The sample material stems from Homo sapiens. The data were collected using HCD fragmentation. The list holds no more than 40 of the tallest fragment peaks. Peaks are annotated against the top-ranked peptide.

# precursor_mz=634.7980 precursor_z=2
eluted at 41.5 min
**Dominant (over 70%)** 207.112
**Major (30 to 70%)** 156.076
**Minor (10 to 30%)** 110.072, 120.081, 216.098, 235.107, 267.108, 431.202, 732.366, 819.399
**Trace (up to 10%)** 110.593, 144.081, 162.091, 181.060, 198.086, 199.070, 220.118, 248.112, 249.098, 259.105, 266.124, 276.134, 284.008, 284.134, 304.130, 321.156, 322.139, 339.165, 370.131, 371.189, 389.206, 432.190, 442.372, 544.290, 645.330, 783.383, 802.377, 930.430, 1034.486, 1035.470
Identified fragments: y1 +H = 156.076; y2 +Q = 284.134; y3 +F = 431.202; y4 +L = 544.290; y5 +T = 645.330; y6 +S = 732.366; y7 +S = 819.399; y9 +SQ = 1034.486; b2 +SF = 235.107; b3 +S = 322.139; y2-H2O = 266.124; y2-NH3 = 267.108; y7-NH3 = 802.377; y8-NH3 = 930.430; b3-H2O = 304.130; b4-H2O = 432.190; a2 = 207.112; SQ-H2O internal = 198.086; SQ internal = 216.098; FQ internal = 276.134; immonium H = 110.072; immonium F = 120.081
Best candidate: SFSQSSTLFQH (near certain, 99%)
Protein: Zinc finger protein 22 (ZNF22, P17026); Location: 63-73; Observed mass: 1267.581 Da; Residues whose order the peaks leave open: S1-F2